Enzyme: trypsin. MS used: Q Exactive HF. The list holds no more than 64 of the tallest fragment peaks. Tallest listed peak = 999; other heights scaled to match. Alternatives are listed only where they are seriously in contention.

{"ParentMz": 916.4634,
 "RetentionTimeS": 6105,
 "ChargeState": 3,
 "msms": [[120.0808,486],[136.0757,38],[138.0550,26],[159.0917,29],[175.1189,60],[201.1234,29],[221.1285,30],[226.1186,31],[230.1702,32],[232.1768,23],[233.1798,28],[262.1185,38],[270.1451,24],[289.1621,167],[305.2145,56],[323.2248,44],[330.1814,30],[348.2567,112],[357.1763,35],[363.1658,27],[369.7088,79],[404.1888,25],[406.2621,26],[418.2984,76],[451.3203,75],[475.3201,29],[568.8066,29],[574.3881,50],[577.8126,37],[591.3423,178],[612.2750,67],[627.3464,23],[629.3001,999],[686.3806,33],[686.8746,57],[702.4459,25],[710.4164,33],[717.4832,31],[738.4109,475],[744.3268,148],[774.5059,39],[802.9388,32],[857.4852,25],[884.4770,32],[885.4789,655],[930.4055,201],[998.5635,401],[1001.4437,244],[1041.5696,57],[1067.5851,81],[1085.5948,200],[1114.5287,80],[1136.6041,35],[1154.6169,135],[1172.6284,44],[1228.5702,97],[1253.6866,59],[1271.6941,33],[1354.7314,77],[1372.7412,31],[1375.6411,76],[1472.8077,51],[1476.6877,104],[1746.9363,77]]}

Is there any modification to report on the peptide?
The answer is yes: a TMTpro tag on the N-terminus.

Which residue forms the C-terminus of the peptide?
R, arginine.

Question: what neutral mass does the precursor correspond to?
First m/z − 1.00728, then × 3: 2746.368 Da.

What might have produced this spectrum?
(tmtpro)-TGQFFLSSVTFNLAWDPQDNR
Posterior probability: 99%

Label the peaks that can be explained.
ion	m/z
imm(F)	120.0808
imm(W)	159.0917
y1+	175.1189
int(LS)	201.1234
int(PQ)	226.1186
int(FN)	262.1185
y2+	289.1621
whole tag	305.2145
int(TFN)	363.1658
y3+	404.1888
b1+	406.2621
b3+	591.3423
y5-NH3+	612.2750
y5+	629.3001
a4+	710.4164
b4+	738.4109
y6+	744.3268
a5+	857.4852
b5+	885.4789
y7+	930.4055
b6+	998.5635
y8+	1001.4437
b7-H2O+	1067.5851
b7+	1085.5948
y9+	1114.5287
b8-H2O+	1154.6169
b8+	1172.6284
y10+	1228.5702
b9-H2O+	1253.6866
b9+	1271.6941
b10-H2O+	1354.7314
b10+	1372.7412
y11+	1375.6411
y12+	1476.6877
b13+	1746.9363

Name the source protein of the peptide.
Dmx-like 2 (Dmxl2, F1M3W5), residues 104 to 124.

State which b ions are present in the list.
b1, b3, b4, b5, b6, b7, b8, b9, b10 and b13.

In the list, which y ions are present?
y1, y2, y3, y5, y6, y7, y8, y9, y10, y11 and y12.